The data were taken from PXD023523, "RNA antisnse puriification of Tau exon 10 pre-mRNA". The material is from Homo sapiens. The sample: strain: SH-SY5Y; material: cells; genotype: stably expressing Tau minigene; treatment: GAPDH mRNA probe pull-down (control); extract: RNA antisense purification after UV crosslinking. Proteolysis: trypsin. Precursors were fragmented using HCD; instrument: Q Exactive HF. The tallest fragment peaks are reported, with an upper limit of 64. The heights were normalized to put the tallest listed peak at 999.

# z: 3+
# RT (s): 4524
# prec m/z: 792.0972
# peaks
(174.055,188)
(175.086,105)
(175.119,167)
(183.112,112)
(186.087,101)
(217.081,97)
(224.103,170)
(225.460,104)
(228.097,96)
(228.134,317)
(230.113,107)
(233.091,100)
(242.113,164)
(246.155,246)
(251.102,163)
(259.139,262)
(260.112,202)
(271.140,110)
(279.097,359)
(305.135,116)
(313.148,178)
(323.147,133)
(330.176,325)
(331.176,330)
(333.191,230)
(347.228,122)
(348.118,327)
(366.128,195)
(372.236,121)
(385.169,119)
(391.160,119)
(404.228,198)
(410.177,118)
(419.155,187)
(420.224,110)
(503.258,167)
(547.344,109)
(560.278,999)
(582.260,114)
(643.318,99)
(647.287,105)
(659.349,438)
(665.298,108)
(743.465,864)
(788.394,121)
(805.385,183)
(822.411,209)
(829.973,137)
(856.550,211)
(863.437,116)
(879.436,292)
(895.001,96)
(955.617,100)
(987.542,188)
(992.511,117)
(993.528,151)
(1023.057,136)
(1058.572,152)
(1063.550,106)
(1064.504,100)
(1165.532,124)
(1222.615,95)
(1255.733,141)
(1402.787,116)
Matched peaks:
| m/z | ion |
|---|---|
| 347.228 | y3 |
| 547.344 | y5 |
| 743.465 | y7 |
| 372.236 | y7^2+ |
| 856.550 | y8 |
| 955.617 | y9 |
| 1255.733 | y12 |
| 1402.787 | y13 |
| 829.973 | y16^2+ |
| 987.542 | y18^2+ |
| 1023.057 | y19^2+ |
| 1058.572 | y20^2+ |
| 259.139 | b2 |
| 330.176 | b3 |
| 560.278 | b10^2+ |
| 242.113 | b2-17 |
| 313.148 | b3-17 |
| 333.191 | internal GKF |
| 404.228 | internal AGKF |
Proposed peptide: SK(carb)AAWEAGKFGNEVIPVTVTVK [90%]
Mods: carbamylation on K2
Formula: C108H172N28O32
Explained intensity: 40%
Precursor neutral mass: 2373.270 Da
Order not shown by the fragments: S1-K2, W5-E6, A7-K9, G11-E13, P16-V17, T18-V19, T20-K22